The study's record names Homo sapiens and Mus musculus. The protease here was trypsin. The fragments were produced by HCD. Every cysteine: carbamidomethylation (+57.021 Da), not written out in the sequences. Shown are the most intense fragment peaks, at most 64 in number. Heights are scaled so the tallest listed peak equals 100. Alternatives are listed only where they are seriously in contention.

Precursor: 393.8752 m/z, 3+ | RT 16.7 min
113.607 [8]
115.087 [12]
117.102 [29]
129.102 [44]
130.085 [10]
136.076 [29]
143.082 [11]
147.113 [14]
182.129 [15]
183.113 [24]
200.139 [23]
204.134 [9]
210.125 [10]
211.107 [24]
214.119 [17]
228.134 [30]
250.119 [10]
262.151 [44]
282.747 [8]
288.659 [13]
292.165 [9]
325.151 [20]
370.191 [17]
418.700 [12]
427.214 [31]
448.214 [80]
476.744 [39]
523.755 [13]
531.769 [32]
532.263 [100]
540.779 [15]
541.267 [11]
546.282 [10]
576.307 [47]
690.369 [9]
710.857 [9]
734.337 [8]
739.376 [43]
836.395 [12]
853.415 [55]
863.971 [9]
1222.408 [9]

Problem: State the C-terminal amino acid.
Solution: Arginine, written R.

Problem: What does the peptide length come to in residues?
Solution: 10 amino acid residues.

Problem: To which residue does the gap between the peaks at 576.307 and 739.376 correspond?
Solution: A residue mass of 163.063, that of tyrosine (Y), matches the observed gap of 163.069.

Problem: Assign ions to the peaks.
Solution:
mz,ion
262.151,y2
448.214,y4
576.307,y5
288.659,y5++
739.376,y6
370.191,y6++
853.415,y7
427.214,y7++
476.744,y8++
540.779,y9++
228.134,b2
836.395,y7-NH3
418.700,y7-NH3++
531.769,y9-H2O++
532.263,y9-NH3++
210.125,b2-H2O
211.107,b2-NH3
200.139,a2
214.119,int(VN)
292.165,int(YK)
136.076,Imm-Y

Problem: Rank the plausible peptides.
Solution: VQVNYKGESR
Probability correct: 99%

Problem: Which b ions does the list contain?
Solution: b2.